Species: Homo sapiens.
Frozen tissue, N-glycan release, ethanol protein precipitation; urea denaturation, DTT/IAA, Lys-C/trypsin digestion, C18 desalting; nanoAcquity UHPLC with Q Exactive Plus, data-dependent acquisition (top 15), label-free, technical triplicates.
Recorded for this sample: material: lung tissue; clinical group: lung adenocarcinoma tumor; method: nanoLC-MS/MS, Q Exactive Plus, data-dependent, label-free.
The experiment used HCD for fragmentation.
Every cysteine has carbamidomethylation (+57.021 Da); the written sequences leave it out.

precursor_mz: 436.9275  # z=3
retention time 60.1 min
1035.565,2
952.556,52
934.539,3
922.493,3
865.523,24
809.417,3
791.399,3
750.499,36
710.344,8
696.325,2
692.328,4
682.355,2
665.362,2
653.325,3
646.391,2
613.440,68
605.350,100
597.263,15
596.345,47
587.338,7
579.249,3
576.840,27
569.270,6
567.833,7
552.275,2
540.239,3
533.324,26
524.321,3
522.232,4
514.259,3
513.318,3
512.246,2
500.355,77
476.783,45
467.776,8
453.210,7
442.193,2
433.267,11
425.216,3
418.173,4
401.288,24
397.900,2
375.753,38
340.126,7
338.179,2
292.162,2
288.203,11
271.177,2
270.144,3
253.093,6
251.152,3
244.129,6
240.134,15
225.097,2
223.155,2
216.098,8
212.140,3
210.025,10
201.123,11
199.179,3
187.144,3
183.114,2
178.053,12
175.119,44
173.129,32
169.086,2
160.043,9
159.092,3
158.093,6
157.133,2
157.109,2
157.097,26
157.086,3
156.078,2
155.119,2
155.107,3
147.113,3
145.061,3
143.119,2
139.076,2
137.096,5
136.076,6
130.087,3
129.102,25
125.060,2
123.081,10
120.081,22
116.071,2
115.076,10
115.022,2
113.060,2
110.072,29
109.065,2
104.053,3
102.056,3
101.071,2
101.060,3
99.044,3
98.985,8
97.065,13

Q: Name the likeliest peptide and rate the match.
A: VGSLSDHIVLLR
Reliability: 99%
Other possibilities: -

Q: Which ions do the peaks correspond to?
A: 605.350 y11++ | 500.355 y4+ | 613.440 y5+ | 952.556 y8+ | 596.345 y11-H2O++ | 476.783 y8++ | 175.119 y1+ | 375.753 y6++ | 750.499 y6+ | 173.129 SL-CO internal | 110.072 H immonium | 576.840 y10++ | 157.097 b2+ | 533.324 y9++ | 129.102 a2+ | 865.523 y7+ | 401.288 y3+ | 433.267 y7++ | 288.203 y2+ | 201.123 SL internal | 467.776 y8-H2O++ | 340.126 SDH internal | 567.833 b11++ | 453.210 LSDH internal | 158.093 y1-NH3+ | 244.129 b3+ | 253.093 DH internal | 145.061 GS internal | 524.321 y9-H2O++ | 934.539 y8-H2O+ | 251.152 HI internal | 791.399 b8-H2O+ | 809.417 b8+ | 271.177 y2-NH3+ | 223.155 HI-CO internal | 157.109 y1-H2O+ | 183.114 SL-H2O internal | 225.097 DH-CO internal | 696.325 b7+

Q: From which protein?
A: Integrin alpha-3 (ITGA3, P26006), residues 450 to 461.

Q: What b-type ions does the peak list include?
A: b2, b3, b7, b8 and b11.